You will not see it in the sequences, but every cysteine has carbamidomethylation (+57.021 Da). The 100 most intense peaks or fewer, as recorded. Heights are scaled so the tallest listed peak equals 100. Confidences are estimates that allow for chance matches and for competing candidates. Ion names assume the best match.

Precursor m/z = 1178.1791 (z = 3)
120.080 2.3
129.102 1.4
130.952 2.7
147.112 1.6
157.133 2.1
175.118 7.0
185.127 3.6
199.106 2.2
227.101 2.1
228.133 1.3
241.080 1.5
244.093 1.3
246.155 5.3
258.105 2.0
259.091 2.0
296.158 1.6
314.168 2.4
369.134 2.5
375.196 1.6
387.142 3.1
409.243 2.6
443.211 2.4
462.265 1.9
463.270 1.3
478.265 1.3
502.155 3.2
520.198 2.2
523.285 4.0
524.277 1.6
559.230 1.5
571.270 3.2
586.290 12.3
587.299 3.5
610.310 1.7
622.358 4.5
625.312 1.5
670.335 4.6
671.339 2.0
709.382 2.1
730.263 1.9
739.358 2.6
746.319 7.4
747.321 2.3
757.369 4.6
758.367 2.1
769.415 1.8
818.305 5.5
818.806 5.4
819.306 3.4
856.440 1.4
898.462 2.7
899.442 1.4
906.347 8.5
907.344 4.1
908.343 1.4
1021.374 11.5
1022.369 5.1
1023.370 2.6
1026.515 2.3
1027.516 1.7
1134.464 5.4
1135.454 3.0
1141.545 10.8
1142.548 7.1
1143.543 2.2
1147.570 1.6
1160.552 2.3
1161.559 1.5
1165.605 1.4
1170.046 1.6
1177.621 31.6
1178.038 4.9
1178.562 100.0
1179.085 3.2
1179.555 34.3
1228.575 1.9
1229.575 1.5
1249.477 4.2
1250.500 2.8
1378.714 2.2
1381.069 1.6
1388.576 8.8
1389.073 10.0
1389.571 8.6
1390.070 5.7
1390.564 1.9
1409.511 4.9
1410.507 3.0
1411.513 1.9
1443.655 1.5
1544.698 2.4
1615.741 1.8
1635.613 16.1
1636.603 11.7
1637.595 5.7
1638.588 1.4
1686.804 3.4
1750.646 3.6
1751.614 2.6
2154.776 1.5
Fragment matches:
175.118 y1 +R
246.155 y2 +A
375.196 y3 +E
586.290 y5 +PN
746.319 y6 +C
906.347 y7 +C
1021.374 y8 +D
1134.464 y9 +I
1249.477 y10 +D
1409.511 y11 +C
1635.613 y13 +PE
818.305 y13++
1750.646 y14 +D
2154.776 y17 +FEQ
1388.576 y23++
185.127 b2 +AL
314.168 b3 +E
443.211 b4 +E
571.270 b5 +Q
670.335 b6 +V
757.369 b7 +S
1165.605 b11
1378.714 b13 +NV
296.158 b3-H2O
739.358 b7-H2O
157.133 a2
199.106 PT internal
227.101 PE internal
228.133 QV internal
241.080 EE-H2O internal
244.093 QD internal
258.105 EQ internal
259.091 EE internal
409.243 PPTI internal
502.155 DPEC internal
520.198 FEQD internal
523.285 PPTIN internal
730.263 PECDID internal
120.080 F immonium
587.299 y5 M+1
671.339 b6 M+1
747.321 y6 M+1
758.367 b7 M+1
818.806 y13++ M+1
819.306 y13++ M+2
907.344 y7 M+1
908.343 y7 M+2
1022.369 y8 M+1
1023.370 y8 M+2
1389.073 y23++ M+1
1389.571 y23++ M+2
1390.070 y23++ M+3
1410.507 y11 M+1
1411.513 y11 M+2
1636.603 y13 M+1
1637.595 y13 M+2
1638.588 y13 M+3
Possible peptides: {"ALEEQVSPPTINVFEQDPECDIDCCPNEAR": 0.99}
PTMs: only the fixed ones
Molecular formula: C146H226N40O56S3
Share of listed intensity explained: 48%
Backbone bonds with an ion: 20 of 29
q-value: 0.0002
Measured neutral mass: 3531.515 Da
Order taken from the database: A1-L2, P8-I11, N12-V13, F14-Q16, P18-E19, P26-N27

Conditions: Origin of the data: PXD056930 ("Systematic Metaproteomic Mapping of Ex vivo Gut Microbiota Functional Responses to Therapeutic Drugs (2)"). The study tests how 312 therapeutic compounds affect the metaproteomes of six ex vivo cultured human gut microbiota, looking at functional redundancy and antimicrobial resistance proteins. This deposit holds two label-free runs from the drug-screen plates. Conditions of this sample: organism: human gut metagenome; material: feces (ex vivo cultured gut microbiota). The proteins had been digested by trypsin. Instrument and fragmentation method: Orbitrap Exploris 480, HCD.